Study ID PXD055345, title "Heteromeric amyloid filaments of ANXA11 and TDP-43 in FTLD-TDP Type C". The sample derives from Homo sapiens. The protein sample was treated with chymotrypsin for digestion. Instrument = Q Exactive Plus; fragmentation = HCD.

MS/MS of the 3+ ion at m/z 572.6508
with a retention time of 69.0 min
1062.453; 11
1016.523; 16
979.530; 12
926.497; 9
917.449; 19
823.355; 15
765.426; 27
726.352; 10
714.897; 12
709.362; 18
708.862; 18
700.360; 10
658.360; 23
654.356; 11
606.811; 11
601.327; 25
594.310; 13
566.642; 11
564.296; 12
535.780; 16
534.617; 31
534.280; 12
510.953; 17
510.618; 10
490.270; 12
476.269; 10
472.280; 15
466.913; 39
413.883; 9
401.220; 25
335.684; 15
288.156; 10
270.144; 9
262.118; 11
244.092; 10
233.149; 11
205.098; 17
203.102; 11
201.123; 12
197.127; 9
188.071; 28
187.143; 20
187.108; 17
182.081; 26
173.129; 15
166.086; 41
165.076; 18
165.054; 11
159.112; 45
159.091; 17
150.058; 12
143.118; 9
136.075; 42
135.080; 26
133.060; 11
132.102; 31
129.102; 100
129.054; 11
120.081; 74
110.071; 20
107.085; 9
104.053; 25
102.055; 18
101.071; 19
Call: SVTLKEDGVRGLAKGW
Conf.: high, 90%
Chemical formula: C76H126N22O23
Calculated mass: 1714.9366 Da
Mass error: -3.5 ppm
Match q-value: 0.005
From protein: Solute carrier family 25 member 3 (SLC25A3, Q00325)
Position in protein: 108-123
Residues the ladder does not order: S1-V2, E6-D7, G8-K14
Fragment assignments: y1 (205.098), y2 (262.118), y9^2 (472.280), y11^2 (594.310), y12^2 (658.360), y13^2 (714.897), y14^2 (765.426), y14^3 (510.618), b2 (187.108), b3 (288.156), b3-H2O (270.144), a2 (159.112), Imm-E (102.055), Imm-W (159.091), y14^3 13C (510.953)